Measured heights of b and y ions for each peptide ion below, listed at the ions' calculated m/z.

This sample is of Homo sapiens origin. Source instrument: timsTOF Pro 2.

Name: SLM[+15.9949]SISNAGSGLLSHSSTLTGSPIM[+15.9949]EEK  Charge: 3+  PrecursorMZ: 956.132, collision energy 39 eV
BEGIN PEAKS
435.191 62% = b4
548.275 55% = b5
762.370 54% = y6
820.387 87% = b8
873.920 79% = b18^2
906.424 47% = y8
980.986 99% = b20^2
1120.555 52% = y10
1134.546 73% = b12
1160.060 100% = y23^2
END PEAKS

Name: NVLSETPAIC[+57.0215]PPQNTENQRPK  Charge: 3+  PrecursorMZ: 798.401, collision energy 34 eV
BEGIN PEAKS
214.119 30% = b2
327.203 33% = b3
414.235 62% = b4
543.277 75% = b5
644.325 55% = b6
654.836 100% = y11^2
734.852 99% = y12^2
791.394 53% = y13^2
826.912 58% = y14^2
872.458 26% = y7
875.439 51% = y15^2
925.963 39% = y16^2
986.501 26% = y8
990.484 75% = y17^2
1034.000 72% = y18^2
1090.542 29% = y19^2
1308.666 33% = y11
1468.696 29% = y12
END PEAKS

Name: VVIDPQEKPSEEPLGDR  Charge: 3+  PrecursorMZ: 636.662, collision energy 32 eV
BEGIN PEAKS
347.167 71% = y3
427.255 19% = b4
460.251 49% = y4
557.304 81% = y5
686.347 25% = y6
692.839 30% = y12^2
741.365 100% = y13^2
798.879 63% = y14^2
815.389 18% = y7
855.421 53% = y15^2
999.474 61% = y9
END PEAKS

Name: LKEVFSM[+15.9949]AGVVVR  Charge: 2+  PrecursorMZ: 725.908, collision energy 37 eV
BEGIN PEAKS
242.186 51% = b2
371.229 58% = b3
373.256 100% = y3
470.297 49% = b4
600.383 67% = y6
617.366 48% = b5
704.398 54% = b6
747.418 54% = y7
834.450 21% = y8
851.433 27% = b7
922.470 40% = b8
979.492 60% = b9
981.519 38% = y9
1078.560 43% = b10
1080.587 61% = y10
1177.629 24% = b11
1209.630 48% = y11
END PEAKS

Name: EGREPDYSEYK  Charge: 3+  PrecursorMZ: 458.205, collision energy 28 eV
BEGIN PEAKS
285.138 45% = b5^2
310.176 100% = y2
439.219 60% = y3
451.201 57% = y7^2
472.215 51% = b4
526.251 59% = y4
532.220 44% = b9^2
569.268 28% = b5
622.283 81% = y10^2
684.295 77% = b6
689.314 39% = y5
804.341 17% = y6
901.394 35% = y7
END PEAKS

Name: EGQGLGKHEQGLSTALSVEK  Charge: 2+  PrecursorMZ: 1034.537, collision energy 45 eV
BEGIN PEAKS
375.224 58% = y3
462.256 53% = y4
485.235 63% = b5
575.340 100% = y5
670.352 61% = b7
END PEAKS

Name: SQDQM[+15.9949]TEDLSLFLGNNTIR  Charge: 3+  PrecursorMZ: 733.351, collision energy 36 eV
BEGIN PEAKS
467.759 100% = y8^2
617.337 40% = y5
674.358 48% = y6
787.442 15% = y7
934.510 60% = y8
951.336 38% = b8
1047.595 15% = y9
END PEAKS

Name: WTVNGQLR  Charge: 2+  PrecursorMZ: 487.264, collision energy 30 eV
BEGIN PEAKS
288.134 56% = b2
288.203 47% = y2
387.203 33% = b3
416.262 39% = y3
473.283 100% = y4
587.326 59% = y5
686.394 94% = y6
787.442 51% = y7
799.410 33% = b7
END PEAKS

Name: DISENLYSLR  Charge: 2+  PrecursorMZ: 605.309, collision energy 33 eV
BEGIN PEAKS
316.150 59% = b3
375.235 52% = y3
538.298 100% = y4
651.382 58% = y5
765.425 14% = y6
894.468 14% = y7
981.500 54% = y8
END PEAKS

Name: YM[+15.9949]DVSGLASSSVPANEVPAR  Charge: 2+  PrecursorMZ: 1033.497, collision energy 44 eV
BEGIN PEAKS
343.209 100% = y3
442.277 54% = y4
525.201 36% = b4
685.363 43% = y6
853.453 43% = y8
1114.472 57% = b11
1284.654 51% = y13
1454.760 47% = y15
END PEAKS

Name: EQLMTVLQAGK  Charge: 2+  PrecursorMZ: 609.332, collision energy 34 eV
BEGIN PEAKS
258.108 30% = b2
275.171 23% = y3
371.193 36% = b3
403.230 17% = y4
502.233 9% = b4
516.314 44% = y5
603.281 10% = b5
615.382 36% = y6
702.349 15% = b6
716.430 100% = y7
847.471 72% = y8
960.555 43% = y9
END PEAKS

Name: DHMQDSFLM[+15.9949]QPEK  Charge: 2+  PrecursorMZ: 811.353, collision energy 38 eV
BEGIN PEAKS
253.093 84% = b2
373.208 77% = y3
384.134 78% = b3
501.267 23% = y4
512.192 31% = b4
627.219 75% = b5
714.251 48% = b6
761.386 100% = y6
861.320 43% = b7
908.455 58% = y7
974.404 44% = b8
1110.514 64% = y9
1238.572 71% = y10
1475.593 32% = b12
END PEAKS

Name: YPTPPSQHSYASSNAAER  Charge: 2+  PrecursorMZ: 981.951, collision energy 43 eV
BEGIN PEAKS
459.224 72% = b4
647.311 100% = y6
734.343 72% = y7
771.367 59% = b7
805.380 88% = y8
1055.475 63% = y10
1504.677 29% = y14
END PEAKS